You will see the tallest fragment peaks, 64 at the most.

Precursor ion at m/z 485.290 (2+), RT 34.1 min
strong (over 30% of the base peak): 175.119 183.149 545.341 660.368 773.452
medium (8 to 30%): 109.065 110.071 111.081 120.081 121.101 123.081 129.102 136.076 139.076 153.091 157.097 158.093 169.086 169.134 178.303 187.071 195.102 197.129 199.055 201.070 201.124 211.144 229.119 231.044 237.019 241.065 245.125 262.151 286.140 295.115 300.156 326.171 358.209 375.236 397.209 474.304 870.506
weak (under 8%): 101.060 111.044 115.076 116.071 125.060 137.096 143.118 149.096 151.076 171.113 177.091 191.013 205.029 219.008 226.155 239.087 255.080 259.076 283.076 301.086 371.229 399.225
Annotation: 175.12 = y1 +R; 262.15 = y2 +S; 375.24 = y3 +I; 474.30 = y4 +V; 545.34 = y5 +A; 660.37 = y6 +D; 773.45 = y7 +I; 870.51 = y8 +P; 197.13 = b2 +VP; 158.09 = y1-17; 245.13 = y2-17; 358.21 = y3-17; 169.13 = a2; 286.14 = int(DAV); 300.16 = int(IDA); 326.17 = int(PID); 371.23 = int(AVIS); 397.21 = int(PIDA); 399.23 = int(IDAV)
Candidates: {"VPIDAVISR": 0.99}
Formula: C43H76N12O13
Share of listed intensity explained: 46%
Measured neutral mass: 968.565 Da
Peptide ends: one end was not made by the enzyme
Residues the ladder does not order: none

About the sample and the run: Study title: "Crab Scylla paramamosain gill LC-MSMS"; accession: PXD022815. Derived from Scylla paramamosain. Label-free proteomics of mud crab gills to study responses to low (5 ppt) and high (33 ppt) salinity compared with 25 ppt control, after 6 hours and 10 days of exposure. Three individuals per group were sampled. Digest: trypsin. The spectra come from Orbitrap Fusion Lumos, and fragmentation was by HCD.